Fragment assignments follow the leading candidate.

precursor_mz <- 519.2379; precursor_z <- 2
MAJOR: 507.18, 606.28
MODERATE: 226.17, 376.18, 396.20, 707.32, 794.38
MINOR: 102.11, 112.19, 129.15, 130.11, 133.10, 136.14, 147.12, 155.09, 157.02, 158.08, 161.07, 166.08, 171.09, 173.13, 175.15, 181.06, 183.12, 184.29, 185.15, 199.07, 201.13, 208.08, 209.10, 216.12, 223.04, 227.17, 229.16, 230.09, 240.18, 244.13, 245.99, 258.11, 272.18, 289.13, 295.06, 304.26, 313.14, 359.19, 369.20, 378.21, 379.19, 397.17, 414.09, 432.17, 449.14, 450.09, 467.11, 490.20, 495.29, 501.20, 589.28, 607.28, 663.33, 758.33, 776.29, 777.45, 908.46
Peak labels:
175.15: y1 +R
289.13: y2 +N
376.18: y3 +S
507.18: y4 +M
606.28: y5 +V
707.32: y6 +T
794.38: y7 +S
908.46: y8 +N
244.13: b2 +EN
432.17: b4 +ST
272.18: y2-NH3
359.19: y3-NH3
490.20: y4-NH3
589.28: y5-NH3
776.29: y7-H2O
226.17: b2-H2O
313.14: b3-H2O
414.09: b4-H2O
102.11: a1
216.12: a2
607.28: y5 iso1
Top hit: ENSTVMSNR
Match probability: 0.99
Mods: none; Calculated monoisotopic mass: 1036.4608 Da; Error: +0.5 ppm; Intensity explained: 66%; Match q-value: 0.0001; Neutral mass: 1036.461 Da

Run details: The protease here was trypsin. Instrument used: Orbitrap Fusion Lumos. Fragment m/z values are accurate only to about 0.5.